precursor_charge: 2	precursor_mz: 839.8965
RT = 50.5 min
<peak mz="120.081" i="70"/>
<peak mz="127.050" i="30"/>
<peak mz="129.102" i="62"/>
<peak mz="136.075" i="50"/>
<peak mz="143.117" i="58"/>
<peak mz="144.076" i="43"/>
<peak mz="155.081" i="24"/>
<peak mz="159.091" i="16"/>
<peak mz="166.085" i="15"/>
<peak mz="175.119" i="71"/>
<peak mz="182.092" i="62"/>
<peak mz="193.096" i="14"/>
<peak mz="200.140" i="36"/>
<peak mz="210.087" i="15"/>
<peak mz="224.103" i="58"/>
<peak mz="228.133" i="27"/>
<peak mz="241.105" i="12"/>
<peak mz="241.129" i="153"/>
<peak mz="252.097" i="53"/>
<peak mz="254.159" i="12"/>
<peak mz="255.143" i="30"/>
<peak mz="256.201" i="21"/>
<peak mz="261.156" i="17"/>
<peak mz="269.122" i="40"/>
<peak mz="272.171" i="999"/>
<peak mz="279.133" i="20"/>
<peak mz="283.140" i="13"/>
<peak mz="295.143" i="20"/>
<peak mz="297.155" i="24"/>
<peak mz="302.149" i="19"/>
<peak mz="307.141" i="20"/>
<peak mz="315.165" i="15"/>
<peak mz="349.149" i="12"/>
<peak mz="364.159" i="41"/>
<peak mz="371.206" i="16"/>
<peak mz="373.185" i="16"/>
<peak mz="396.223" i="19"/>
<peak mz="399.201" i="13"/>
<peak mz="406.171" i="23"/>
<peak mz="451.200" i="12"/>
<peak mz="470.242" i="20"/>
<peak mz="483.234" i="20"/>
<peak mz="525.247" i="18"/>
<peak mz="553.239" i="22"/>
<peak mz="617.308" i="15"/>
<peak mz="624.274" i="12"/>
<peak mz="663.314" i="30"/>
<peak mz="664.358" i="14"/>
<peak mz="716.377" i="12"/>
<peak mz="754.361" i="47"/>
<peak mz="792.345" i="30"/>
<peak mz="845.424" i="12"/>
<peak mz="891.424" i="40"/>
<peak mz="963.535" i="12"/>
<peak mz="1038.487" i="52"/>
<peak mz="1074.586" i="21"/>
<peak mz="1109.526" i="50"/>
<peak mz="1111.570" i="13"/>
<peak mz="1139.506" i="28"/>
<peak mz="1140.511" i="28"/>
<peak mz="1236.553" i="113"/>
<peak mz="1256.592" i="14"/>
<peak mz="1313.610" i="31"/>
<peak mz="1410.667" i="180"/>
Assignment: [+57.0215]-NPPGFAFVEFEDPR (70%)
Precursor neutral mass: 1677.778 Da
Interpreted peaks: 175.119 is y(1), 272.171 is y(2), 663.314 is y(5), 792.345 is y(6), 891.424 is y(7), 1038.487 is y(8), 1109.526 is y(9), 1256.592 is y(10), 1313.610 is y(11), 1410.667 is y(12), 754.361 is y(13)^2, 269.122 is b(2), 254.159 is y(2)-H2O, 255.143 is y(2)-NH3, 252.097 is b(2)-NH3, 349.149 is b(3)-NH3, 406.171 is b(4)-NH3, 553.239 is b(5)-NH3, 624.274 is b(6)-NH3, 144.076 is a(1), 241.129 is a(2), 155.081 is int. PG, 302.149 is int. PGF, 373.185 is int. PGFA, 399.201 is int. PPGF, 470.242 is int. PPGFA, 617.308 is int. PPGFAF, 120.081 is F immonium

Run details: The sample: material: lung. The digestion used trypsin. Note that fragmentation was by HCD.